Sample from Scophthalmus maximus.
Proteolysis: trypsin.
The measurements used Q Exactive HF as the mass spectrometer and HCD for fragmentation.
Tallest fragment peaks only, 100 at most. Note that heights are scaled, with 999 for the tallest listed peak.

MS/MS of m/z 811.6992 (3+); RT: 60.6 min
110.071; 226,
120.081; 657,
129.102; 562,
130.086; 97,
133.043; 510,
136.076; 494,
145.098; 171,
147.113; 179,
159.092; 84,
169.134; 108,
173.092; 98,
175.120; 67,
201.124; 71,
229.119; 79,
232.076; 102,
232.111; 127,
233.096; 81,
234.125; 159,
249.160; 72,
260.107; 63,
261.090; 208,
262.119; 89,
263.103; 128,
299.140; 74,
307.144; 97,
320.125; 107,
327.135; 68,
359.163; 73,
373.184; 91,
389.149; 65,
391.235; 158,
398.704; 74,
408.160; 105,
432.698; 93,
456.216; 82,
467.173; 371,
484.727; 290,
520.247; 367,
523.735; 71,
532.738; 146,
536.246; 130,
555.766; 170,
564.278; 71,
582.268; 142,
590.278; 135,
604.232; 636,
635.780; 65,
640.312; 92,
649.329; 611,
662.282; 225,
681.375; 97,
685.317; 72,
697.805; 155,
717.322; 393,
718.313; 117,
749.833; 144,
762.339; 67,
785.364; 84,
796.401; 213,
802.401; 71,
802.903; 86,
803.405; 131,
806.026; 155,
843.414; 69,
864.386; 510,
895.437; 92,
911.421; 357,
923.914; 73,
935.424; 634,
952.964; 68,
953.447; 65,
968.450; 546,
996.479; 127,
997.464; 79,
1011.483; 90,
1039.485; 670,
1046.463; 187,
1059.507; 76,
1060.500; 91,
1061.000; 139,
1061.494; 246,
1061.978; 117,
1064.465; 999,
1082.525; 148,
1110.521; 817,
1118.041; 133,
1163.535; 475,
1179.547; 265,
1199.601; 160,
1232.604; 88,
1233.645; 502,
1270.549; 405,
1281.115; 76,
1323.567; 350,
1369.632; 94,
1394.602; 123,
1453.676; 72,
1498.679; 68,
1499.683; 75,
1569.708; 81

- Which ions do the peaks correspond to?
  * 110.071 = H immonium
* 120.081 = F immonium
* 129.102 = y1-H2O
* 130.086 = y1-NH3
* 133.043 = C(cam) immonium
* 136.076 = Y immonium
* 147.113 = y1
* 201.124 = int(VE-CO)
* 229.119 = int(VE)
* 232.076 = int(AC[Carbamidomethyl])
* 232.111 = int(C[Carbamidomethyl]V-CO)
* 260.107 = int(C[Carbamidomethyl]V)
* 263.103 = int(FD)
* 307.144 = y2
* 320.125 = int(FDG)
* 359.163 = y5++
* 373.184 = b3
* 389.149 = int(C[Carbamidomethyl]VE)
* 398.704 = b6++
* 432.698 = y6++
* 456.216 = b7++
* 467.173 = y3
* 484.727 = b8++
* 520.247 = b9++
* 523.735 = y8-H2O++
* 532.738 = y8++
* 536.246 = b4
* 555.766 = b10++
* 582.268 = y9++
* 604.232 = y4
* 635.780 = b11++
* 649.329 = b5
* 662.282 = y10++
* 685.317 = b12++
* 697.805 = y11++
* 717.322 = y5
* 749.833 = b13++
* 796.401 = b6
* 806.026 = p-NH3+++
* 864.386 = y6
* 911.421 = b7
* 935.424 = y7
* 968.450 = b8
* 1039.485 = b9
* 1046.463 = y8-H2O
* 1064.465 = y8
* 1082.525 = a10
* 1110.521 = b10
* 1163.535 = y9
* 1270.549 = b11
* 1323.567 = y10
* 1369.632 = b12
* 1394.602 = y11
* 1498.679 = b13
* 1499.683 = b13 isotope
* 1569.708 = b14

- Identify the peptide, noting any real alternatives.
  RSEYIFDGAAC[Carbamidomethyl]VEAFLHC[Carbamidomethyl]C[Carbamidomethyl]K, high

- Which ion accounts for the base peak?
  The ion at m/z 1064.465 is y8, corresponding to the last 8 residues (EAFLHCCK), charge 1+.

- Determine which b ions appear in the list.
  b3, b4, b5, b6, b7, b8, b9, b10, b11, b12, b13 and b14.

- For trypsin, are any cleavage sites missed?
  Count: 1. Location: after R1.